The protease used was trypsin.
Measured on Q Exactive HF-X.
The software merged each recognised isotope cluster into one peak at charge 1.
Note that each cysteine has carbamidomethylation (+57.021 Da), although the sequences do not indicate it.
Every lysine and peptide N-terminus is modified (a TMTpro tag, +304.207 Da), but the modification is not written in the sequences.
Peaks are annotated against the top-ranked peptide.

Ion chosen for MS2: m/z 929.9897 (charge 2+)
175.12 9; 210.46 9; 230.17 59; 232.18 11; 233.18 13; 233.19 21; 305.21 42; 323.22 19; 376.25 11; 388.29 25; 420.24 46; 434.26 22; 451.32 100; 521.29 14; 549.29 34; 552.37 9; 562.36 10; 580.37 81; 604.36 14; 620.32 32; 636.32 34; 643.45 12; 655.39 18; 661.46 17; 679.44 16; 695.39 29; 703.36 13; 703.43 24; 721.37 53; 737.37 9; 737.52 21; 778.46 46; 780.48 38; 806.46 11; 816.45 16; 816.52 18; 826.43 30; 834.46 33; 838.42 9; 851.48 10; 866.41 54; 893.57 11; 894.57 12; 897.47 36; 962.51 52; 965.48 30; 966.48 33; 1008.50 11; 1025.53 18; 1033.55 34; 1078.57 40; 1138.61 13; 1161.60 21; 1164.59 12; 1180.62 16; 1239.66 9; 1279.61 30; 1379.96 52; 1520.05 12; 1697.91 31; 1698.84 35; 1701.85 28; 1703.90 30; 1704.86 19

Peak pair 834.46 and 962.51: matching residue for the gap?
The two peaks differ by 128.05; this matches glutamine (Q), residue mass 128.06.

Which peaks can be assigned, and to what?
mz,ion
451.32,y_1 +K
580.37,y_2 +E
695.39,y_3 +D
826.43,y_4 +M
897.47,y_5 +A
1025.53,y_6 +Q
1138.61,y_7 +L
1239.66,y_8 +T
420.24,b_1 +D
549.29,b_2 +E
620.32,b_3 +A
721.37,b_4 +T
834.46,b_5 +L
962.51,b_6 +Q
1033.55,b_7 +A
1164.59,b_8 +M
1279.61,b_9 +D
562.36,y_2-H2O
1008.50,y_6-NH3
703.36,b_4-H2O
816.45,b_5-H2O
521.29,a_2
806.46,a_5
305.21,intact tag

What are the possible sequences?
DEATLQAMDEK - high, 99%

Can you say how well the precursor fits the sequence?
By calculation the m/z is 929.9892, which means an error of +0.5 ppm.